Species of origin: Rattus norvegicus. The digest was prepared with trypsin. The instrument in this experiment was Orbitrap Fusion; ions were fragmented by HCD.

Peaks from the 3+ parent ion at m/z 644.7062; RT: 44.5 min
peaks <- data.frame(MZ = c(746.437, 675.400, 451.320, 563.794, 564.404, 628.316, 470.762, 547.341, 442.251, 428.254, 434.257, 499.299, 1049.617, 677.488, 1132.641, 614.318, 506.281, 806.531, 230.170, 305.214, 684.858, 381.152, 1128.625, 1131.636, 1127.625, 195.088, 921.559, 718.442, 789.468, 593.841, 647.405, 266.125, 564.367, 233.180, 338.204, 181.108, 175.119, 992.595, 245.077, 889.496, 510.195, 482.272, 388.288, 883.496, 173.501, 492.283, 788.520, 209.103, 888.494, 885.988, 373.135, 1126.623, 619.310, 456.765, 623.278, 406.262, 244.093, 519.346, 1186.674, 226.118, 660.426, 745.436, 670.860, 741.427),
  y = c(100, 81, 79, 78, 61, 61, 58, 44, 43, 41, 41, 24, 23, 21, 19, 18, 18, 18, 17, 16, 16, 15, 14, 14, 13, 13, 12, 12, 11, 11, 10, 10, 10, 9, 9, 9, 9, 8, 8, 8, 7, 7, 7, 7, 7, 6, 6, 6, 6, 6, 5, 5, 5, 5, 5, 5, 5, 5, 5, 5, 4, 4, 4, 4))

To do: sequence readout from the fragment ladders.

Neutral precursor mass: 1931.097 Da, from m/z 644.7062 at charge 3+.

y ladder (C-terminus first), start = water + proton (19.018):
y1 451.320: +432.302 = K(+304.21)
y2 564.404: +113.084 = L/I
y3 677.488: +113.084 = L/I
y4 806.531: +129.043 = E
y5 921.559: +115.028 = D
y6 992.595: +71.036 = A
y7 1049.617: +57.022 = G
y8 1186.674: +137.057 = H
From: last y ion; to: whole peptide (MH+); difference: 745.43 = a gap that this step does not resolve

b ions in order from the N-terminus, measured from a proton (1.007):
b1 434.257: +433.250 = E with the terminal +304.21
b2 547.341: +113.084 = L/I
b3 675.400: +128.059 = Q
b4 746.437: +71.037 = A
b5 883.496: +137.059 = H

This spectrum was matched to (tmtpro)-ELQAHGADELLK(tmtpro), which has a computed mass of 1931.097 Da. The ladders do not distinguish L from I.

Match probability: 99%
Fragment assignments: 181.108 (int. AH-CO), 195.088 (int. HG), 209.103 (int. AH), 244.093 (int. GAD), 245.077 (int. DE), 266.125 (int. AHG), 305.214 (whole tag), 373.135 (int. GADE), 381.152 (int. HGAD), 406.262 (a1+), 434.257 (b1+), 442.251 (b5++), 451.320 (y1+), 470.762 (b6++), 506.281 (b7++), 519.346 (a2+), 547.341 (b2+), 563.794 (b8++), 564.404 (y2+), 593.841 (y8++), 619.310 (b9-H2O++), 628.316 (b9++), 647.405 (a3+), 675.400 (b3+), 677.488 (y3+), 684.858 (b10++), 718.442 (a4+), 746.437 (b4+), 788.520 (y4-H2O+), 806.531 (y4+), 883.496 (b5+), 921.559 (y5+), 992.595 (y6+), 1049.617 (y7+), 1186.674 (y8+)